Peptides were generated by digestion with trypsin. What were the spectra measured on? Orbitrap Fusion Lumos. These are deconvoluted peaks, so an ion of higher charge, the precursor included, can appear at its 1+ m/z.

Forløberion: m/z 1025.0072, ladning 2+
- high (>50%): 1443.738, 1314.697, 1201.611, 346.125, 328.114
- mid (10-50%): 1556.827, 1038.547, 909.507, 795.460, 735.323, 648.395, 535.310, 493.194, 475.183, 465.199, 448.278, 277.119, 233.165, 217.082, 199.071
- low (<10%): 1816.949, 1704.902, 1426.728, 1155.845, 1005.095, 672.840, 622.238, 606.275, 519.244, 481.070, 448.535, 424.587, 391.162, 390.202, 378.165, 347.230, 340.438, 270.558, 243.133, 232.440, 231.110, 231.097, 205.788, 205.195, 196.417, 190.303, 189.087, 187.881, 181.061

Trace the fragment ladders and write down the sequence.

Precursor (2+) at m/z 1025.0072: neutral mass 2048.000 Da.

Stepping through the y ions from the C-terminus, beginning from water plus a proton (19.018):
y 347.230: +328.212 = an open gap
y 448.278: +101.048 = T
y 535.310: +87.032 = S
y 648.395: +113.085 = L/I
y 795.460: +147.065 = F
y 909.507: +114.047 = N
y 1038.547: +129.040 = E
y 1201.611: +163.064 = Y
y 1314.697: +113.086 = L/I
y 1443.738: +129.041 = E
y 1556.827: +113.089 = L/I
Last y ion to whole peptide (MH+): 492.18 = an open gap

Beginning at a proton (1.007), read the b ions from the N-terminus:
b2 217.082: +216.075 = tentatively C + L/I, or D + T, or E + S, order unknown
b3 346.125: +129.043 = E
b4 493.194: +147.069 = F
b5 606.275: +113.081 = L/I
b6 735.323: +129.048 = E

Putting the steps together: {216.075}EFLELYENFLST{328.212}. This is not a full sequence. Each L may be isoleucine.

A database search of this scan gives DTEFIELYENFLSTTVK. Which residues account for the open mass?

- DT: calculated 216.075, observed 216.075
- TVK: calculated 328.211, observed 328.212
Its calculated mass is 2047.999 Da, and the precursor gives 2048.000.

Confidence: 99%
Peaks accounted for: {"1443.74": "y12", "1201.61": "y10", "1314.70": "y11", "328.11": "b3-H2O", "346.13": "b3", "493.19": "b4", "1038.55": "y9", "535.31": "y5", "909.51": "y8", "199.07": "b2-H2O", "217.08": "b2", "1556.83": "y13", "735.32": "b6", "795.46": "y7", "277.12": "internal EF", "475.18": "b4-H2O", "448.28": "y4", "648.40": "y6", "465.20": "a4", "378.17": "internal TEF", "189.09": "a2", "243.13": "internal IE", "231.10": "internal TE", "347.23": "y3", "390.20": "internal EFI", "391.16": "internal ENF", "606.28": "b5", "519.24": "internal EFIE"}